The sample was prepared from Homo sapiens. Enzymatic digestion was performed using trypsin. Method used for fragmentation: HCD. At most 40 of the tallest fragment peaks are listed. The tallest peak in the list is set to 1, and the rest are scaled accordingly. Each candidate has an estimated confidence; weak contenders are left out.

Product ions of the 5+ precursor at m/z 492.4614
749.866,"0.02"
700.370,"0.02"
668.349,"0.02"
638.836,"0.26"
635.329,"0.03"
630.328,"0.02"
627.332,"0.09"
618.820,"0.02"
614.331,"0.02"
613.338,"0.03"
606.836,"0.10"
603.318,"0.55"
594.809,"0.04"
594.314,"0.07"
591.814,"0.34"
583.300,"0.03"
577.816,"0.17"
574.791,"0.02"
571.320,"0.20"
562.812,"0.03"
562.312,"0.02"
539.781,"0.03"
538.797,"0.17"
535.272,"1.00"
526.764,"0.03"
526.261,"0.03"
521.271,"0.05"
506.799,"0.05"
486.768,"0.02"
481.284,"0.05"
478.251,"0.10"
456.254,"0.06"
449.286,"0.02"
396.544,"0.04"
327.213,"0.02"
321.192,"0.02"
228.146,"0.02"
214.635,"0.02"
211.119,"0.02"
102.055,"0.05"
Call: ARVEVERDNLAEDIM[Oxidation]RLREK - 0.99
Modified residues: oxidation on M15; Chemical formula: C101H176N34O35S; Calculated monoisotopic mass: 2457.2758 Da; Precursor mass error: -2.1 ppm; Intensity explained: 87%; Bond coverage: 10 of 19; Source protein: Vimentin (VIM, P08670); Location: 169-188; Neutral mass: 2457.271 Da
Fragment ions: Imm-E 102.055; b2-NH3 211.119; b2 228.146; y7(3+) 321.192; b3 327.213; y7-CH4SO(2+) 449.286; b4 456.254; b8(2+) 478.251; y7(2+) 481.284; y8-CH4SO(2+) 506.799; b9-NH3(2+) 526.764; b9(2+) 535.272; y8(2+) 538.797; y9-CH4SO(2+) 571.320; b10-NH3(2+) 583.300; b10(2+) 591.814; y9-H2O(2+) 594.314; y9-NH3(2+) 594.809; y9(2+) 603.318; y10-CH4SO(2+) 606.836; b11-NH3(2+) 618.820; b11(2+) 627.332; y10-NH3(2+) 630.328; y15(3+) 635.329; y10(2+) 638.836; y16(3+) 668.349